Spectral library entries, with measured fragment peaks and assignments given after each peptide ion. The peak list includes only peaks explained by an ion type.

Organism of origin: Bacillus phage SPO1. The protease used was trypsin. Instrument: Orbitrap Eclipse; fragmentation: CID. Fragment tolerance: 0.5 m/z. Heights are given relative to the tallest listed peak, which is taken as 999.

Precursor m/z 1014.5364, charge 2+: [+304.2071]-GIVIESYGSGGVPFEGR
- (362.12,412) = b1
- (447.07,259) = a2
- (475.13,647) = b2
- (476.04,215) = b2 M+1
- (574.05,723) = b3
- (575.02,226) = b3 M+1
- (587.92,172) = y5-NH3
- (605.05,999) = y5
- (606.07,464) = y5 M+1
- (687.11,406) = b4
- (688.23,152) = b4 M+1
- (816.11,533) = b5
- (816.94,193) = b5 M+1
- (818.02,200) = y8
- (885.23,172) = b6-H2O
- (903.12,262) = b6
- (904.12,159) = b6 M+1
- (962.22,695) = y10
- (963.13,316) = y10 M+1
- (1212.11,459) = y12
- (1341.18,290) = y13
- (1423.30,527) = b12
- (1454.22,387) = y14
- (1553.27,166) = y15
Est. probability: 99%

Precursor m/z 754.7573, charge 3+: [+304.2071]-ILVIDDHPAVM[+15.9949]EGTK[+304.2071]
- (451.18,364) = y1
- (555.70,509) = b7++
- (576.85,999) = y8++
- (609.19,412) = y3
- (645.13,311) = y9++
- (689.13,368) = b10++
- (702.95,777) = y10++
- (720.13,232) = y4-H2O
- (743.15,198) = b4
- (827.78,344) = b12++
- (858.24,302) = b5
- (885.10,166) = y5
- (1110.34,260) = b7
Est. probability: 95%

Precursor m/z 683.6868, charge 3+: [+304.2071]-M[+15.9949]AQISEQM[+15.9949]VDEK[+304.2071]
- (451.15,359) = y1
- (490.72,38) = b6++
- (535.25,79) = y6++
- (554.84,55) = b7++
- (580.19,129) = y2
- (581.15,21) = y2 M+1
- (590.95,119) = y7-H2O++ or y7-NH3++
- (599.73,58) = y7++
- (628.20,999) = b8++
- (651.33,82) = b3
- (695.09,337) = y3
- (696.10,68) = y3 M+1
- (735.18,184) = b10++
- (764.28,265) = b4
- (794.21,139) = y4
- (795.20,19) = y4 M+1
- (799.79,347) = b11++ or y11++
- (941.32,31) = y5
- (980.21,80) = b6
- (981.37,29) = b6 M+1
- (1108.40,77) = b7
Est. probability: 99%

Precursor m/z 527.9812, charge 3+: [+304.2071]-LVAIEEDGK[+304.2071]
- (351.21,206) = b4++
- (367.65,192) = y4-H2O++
- (376.64,275) = y4++
- (415.70,750) = b5++
- (418.06,46) = b1
- (432.01,156) = y5-H2O++
- (441.22,168) = y5++
- (451.11,418) = y1
- (452.06,72) = y1 M+1
- (480.20,999) = b6++
- (508.11,665) = y2
- (521.96,136) = prec-H2O+++
- (537.77,554) = b7++
- (566.17,559) = b8++
- (588.12,210) = b3
- (589.14,42) = b3 M+1
- (605.09,93) = y3-H2O
- (623.05,449) = y3
- (624.12,79) = y3 M+1
- (701.15,424) = b4
- (702.13,138) = b4 M+1
- (734.14,123) = y4-H2O
- (752.14,76) = y4
- (830.32,349) = b5
Est. probability: 99%

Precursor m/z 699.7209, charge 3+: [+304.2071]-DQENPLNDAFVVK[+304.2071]
- (451.14,394) = y1
- (452.11,58) = y1 M+1
- (550.09,422) = y2
- (551.07,82) = y2 M+1
- (558.21,23) = b7++
- (615.49,66) = b8++
- (649.17,161) = y3
- (650.11,37) = y3 M+1
- (651.21,320) = b9++
- (724.74,520) = b10++
- (774.32,999) = b11++
- (791.02,35) = b4
- (796.15,57) = y4
- (797.15,14) = y4 M+1
- (823.76,749) = b12++
Est. probability: 99%